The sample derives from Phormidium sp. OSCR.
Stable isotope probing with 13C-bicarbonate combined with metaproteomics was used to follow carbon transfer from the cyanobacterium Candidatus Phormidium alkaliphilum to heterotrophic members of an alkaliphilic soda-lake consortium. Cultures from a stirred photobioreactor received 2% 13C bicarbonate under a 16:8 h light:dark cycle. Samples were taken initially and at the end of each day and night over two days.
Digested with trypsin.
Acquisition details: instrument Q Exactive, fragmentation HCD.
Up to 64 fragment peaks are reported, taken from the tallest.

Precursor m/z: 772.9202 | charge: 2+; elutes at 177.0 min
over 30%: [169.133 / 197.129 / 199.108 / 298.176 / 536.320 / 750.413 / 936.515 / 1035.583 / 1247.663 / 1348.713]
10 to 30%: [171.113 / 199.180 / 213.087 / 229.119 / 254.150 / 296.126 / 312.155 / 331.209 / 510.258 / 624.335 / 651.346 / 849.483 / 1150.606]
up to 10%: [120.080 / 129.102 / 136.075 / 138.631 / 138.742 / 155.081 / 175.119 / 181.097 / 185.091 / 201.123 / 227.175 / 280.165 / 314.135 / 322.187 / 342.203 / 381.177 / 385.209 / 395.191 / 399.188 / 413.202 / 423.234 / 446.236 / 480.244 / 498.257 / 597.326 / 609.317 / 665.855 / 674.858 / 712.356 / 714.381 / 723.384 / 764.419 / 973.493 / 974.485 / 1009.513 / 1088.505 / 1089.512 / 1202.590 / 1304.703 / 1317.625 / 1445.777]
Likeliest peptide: VPTPDVSVVDLTFR
Est. probability: 99%
Modified residues: none; Calculated monoisotopic mass: 1543.8246 Da; Mass error: +0.8 ppm; Explained intensity: 84%; Backbone bonds with an ion: 13 of 13; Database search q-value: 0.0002; Residues whose order the peaks leave open: none
Fragment matches: 1247.663 (y11); 936.515 (y8); 197.129 (b2); 199.108 (int. PT); 298.176 (b3); 1035.583 (y9); 750.413 (y6); 169.133 (a2); 1348.713 (y12); 536.320 (y4); 213.087 (int. PD); 624.335 (y11²⁺); 171.113 (int. PT-CO); 312.155 (int. PDV); 849.483 (y7); 651.346 (y5); 1150.606 (y10); 510.258 (b5); 229.119 (int. DL); 296.126 (int. TPD-H2O); 175.119 (y1); 723.384 (y13²⁺); 665.855 (y12-H2O²⁺); 120.080 (immonium F); 185.091 (int. PD-CO); 314.135 (int. TPD); 1009.513 (b10); 181.097 (int. PT-H2O); 423.234 (y3); 413.202 (int. TPDV); 399.188 (int. PDVS); 674.858 (y12²⁺); 201.123 (int. DL-CO); 498.257 (int. PDVSV); 280.165 (b3-H2O); 597.326 (int. PDVSVV); 714.381 (y13-H2O²⁺); 322.187 (y2)